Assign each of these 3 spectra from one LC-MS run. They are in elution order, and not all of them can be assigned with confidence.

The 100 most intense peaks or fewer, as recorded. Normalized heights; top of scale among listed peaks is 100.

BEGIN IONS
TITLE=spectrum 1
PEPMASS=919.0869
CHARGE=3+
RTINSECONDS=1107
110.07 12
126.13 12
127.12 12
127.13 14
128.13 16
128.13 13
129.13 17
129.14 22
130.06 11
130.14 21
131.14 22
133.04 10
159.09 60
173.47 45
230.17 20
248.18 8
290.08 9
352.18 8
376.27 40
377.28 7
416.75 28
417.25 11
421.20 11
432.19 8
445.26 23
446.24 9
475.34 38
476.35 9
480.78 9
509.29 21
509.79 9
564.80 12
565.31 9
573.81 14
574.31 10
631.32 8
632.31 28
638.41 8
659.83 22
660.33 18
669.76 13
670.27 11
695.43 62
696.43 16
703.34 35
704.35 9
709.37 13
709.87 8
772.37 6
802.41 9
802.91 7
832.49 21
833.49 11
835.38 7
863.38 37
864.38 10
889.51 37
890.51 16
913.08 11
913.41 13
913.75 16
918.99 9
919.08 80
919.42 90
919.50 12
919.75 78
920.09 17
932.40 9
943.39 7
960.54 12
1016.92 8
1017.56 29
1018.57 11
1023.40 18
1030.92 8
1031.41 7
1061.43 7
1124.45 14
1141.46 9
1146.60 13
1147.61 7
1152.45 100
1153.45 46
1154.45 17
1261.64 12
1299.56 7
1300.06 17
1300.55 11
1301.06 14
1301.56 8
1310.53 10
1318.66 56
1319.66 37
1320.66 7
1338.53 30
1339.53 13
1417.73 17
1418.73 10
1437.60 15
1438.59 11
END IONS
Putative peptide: (tmt)-SEGEAC(cam)C(cam)EWVGDEGAGH(cam)YVK(tmt) (confidence 0.55)
Peak annotations: 110.07: Imm-H | 126.13: reporter | 127.12: reporter | 127.13: reporter | 128.13: reporter | 128.13: reporter | 129.13: reporter | 129.14: reporter | 130.14: reporter | 131.14: reporter | 133.04: Imm-C(cam) | 159.09: Imm-W | 230.17: intact tag | 290.08: int. C(cam)E | 376.27: y1 | 377.28: y1 isotope | 416.75: y4++ | 417.25: y4++ isotope | 445.26: y5++ | 446.24: b2 | 475.34: y2 | 476.35: y2 isotope | 480.78: y6++ | 509.29: y7++ | 509.79: y7++ isotope | 564.80: y8-H2O++ | 565.31: y8-H2O++ isotope | 573.81: y8++ | 574.31: y8++ isotope | 631.32: y9++ | 632.31: b4 | 638.41: y3 | 659.83: y10++ | 660.33: y10++ isotope | 703.34: b5 | 704.35: b5 isotope | 709.37: y11++ | 709.87: y11++ isotope | 802.41: y12++ | 802.91: y12++ isotope | 832.49: y4 | 833.49: y4 isotope | 835.38: a6 | 863.38: b6 | 864.38: b6 isotope | 889.51: y5 | 890.51: y5 isotope | 913.08: parent-H2O+++ | 913.41: parent-H2O+++ isotope | 913.75: parent-H2O+++ 2nd isotope | 919.08: parent+++ | 919.42: parent+++ isotope | 919.75: parent+++ 2nd isotope | 920.09: parent+++ 3rd isotope | 960.54: y6 | 1017.56: y7 | 1018.57: y7 isotope | 1023.40: b7 | 1124.45: a8 | 1146.60: y8 | 1147.61: y8 isotope | 1152.45: b8 | 1153.45: b8 isotope | 1154.45: b8 2nd isotope | 1261.64: y9 | 1310.53: a9 | 1318.66: y10 | 1319.66: y10 isotope | 1320.66: y10 2nd isotope | 1338.53: b9 | 1339.53: b9 isotope | 1417.73: y11 | 1418.73: y11 isotope | 1437.60: b10 | 1438.59: b10 isotope

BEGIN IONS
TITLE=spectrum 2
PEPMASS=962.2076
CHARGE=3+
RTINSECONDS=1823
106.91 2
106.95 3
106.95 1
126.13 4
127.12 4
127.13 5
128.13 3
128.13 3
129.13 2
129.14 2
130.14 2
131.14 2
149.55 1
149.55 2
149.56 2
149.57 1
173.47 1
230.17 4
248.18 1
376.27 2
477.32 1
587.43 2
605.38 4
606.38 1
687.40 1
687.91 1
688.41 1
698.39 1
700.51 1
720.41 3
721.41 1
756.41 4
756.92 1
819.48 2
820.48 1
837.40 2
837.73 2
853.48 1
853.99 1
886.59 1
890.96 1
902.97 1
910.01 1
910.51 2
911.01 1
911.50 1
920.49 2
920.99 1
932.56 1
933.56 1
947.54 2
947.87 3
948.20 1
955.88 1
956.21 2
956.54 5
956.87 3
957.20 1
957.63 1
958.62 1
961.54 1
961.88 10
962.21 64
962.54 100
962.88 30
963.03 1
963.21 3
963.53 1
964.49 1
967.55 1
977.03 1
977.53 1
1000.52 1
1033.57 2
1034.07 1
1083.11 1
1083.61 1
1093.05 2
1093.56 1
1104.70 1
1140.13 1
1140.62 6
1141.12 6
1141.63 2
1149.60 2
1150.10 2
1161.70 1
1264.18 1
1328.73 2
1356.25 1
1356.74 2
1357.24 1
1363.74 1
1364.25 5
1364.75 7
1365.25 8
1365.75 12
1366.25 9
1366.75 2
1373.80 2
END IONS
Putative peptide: no peptide assigned

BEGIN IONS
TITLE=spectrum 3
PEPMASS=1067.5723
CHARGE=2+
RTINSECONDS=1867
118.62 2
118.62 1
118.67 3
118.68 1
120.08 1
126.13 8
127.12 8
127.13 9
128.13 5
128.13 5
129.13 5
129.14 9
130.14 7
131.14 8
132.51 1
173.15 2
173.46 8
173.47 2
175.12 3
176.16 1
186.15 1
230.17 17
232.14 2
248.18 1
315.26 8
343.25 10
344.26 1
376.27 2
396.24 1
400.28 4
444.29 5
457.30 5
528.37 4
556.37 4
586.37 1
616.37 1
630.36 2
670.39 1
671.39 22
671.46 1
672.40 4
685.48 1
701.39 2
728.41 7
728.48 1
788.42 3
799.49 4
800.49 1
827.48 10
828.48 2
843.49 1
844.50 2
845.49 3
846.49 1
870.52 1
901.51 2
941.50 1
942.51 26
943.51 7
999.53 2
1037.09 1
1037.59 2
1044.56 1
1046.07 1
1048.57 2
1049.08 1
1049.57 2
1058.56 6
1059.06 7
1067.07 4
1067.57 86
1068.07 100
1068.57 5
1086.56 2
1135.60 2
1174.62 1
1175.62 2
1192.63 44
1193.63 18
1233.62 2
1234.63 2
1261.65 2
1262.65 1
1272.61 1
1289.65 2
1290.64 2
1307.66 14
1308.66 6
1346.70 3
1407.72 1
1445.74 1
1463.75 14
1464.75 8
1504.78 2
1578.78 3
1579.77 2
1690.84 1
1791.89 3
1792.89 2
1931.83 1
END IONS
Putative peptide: (tmt)-IGGVDGVN(deam)GSFLSAGELVGR (confidence 0.99)
Precursor mass error: +1.5 ppm
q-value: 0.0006
From protein: Uncharacterized protein (CTHT_0008470, G0S023)
Peak annotations: 120.08: Imm-F | 126.13: reporter | 127.12: reporter | 127.13: reporter | 128.13: reporter | 128.13: reporter | 129.13: reporter | 129.14: reporter | 130.14: reporter | 131.14: reporter | 175.12: y1 | 230.17: intact tag | 232.14: y2 | 315.26: a1 | 343.25: b1 | 344.26: b1 isotope | 400.28: b2 | 444.29: y4 | 457.30: b3 | 528.37: a4 | 556.37: b4 | 630.36: y6 | 671.39: b5 | 672.40: b5 isotope | 701.39: y7 | 728.41: b6 | 788.42: y8 | 799.49: a7 | 800.49: a7 isotope | 827.48: b7 | 828.48: b7 isotope | 901.51: y9 | 942.51: b8 | 943.51: b8 isotope | 999.53: b9 | 1048.57: y10 | 1049.57: y10 isotope | 1058.56: parent-H2O++ | 1059.06: parent-H2O++ isotope | 1067.57: parent++ | 1068.07: parent++ isotope | 1068.57: parent++ 2nd isotope | 1086.56: b10 | 1135.60: y11 | 1174.62: y12-H2O | 1175.62: y12-NH3 | 1192.63: y12 | 1193.63: y12 isotope | 1233.62: b11 | 1234.63: b11 isotope | 1289.65: y13-H2O | 1290.64: y13-NH3 | 1307.66: y13 | 1308.66: y13 isotope | 1346.70: b12 | 1445.74: y15-H2O | 1463.75: y15 | 1464.75: y15 isotope | 1504.78: b14 | 1578.78: y16 | 1579.77: y16 isotope | 1690.84: b16 | 1791.89: y19 | 1792.89: y19 isotope

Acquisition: Sample source (organism): Thermochaetoides thermophila. Sample details: strain: CGMCC 3.17990; material: mycelium; medium: CCM medium; time: 3 days growth; temperature: 30, 50 and 55 °C mixed in one TMT set; fraction: 1. Protease used: trypsin. The fragmentation method was HCD, and the measurements were made on Q Exactive Plus.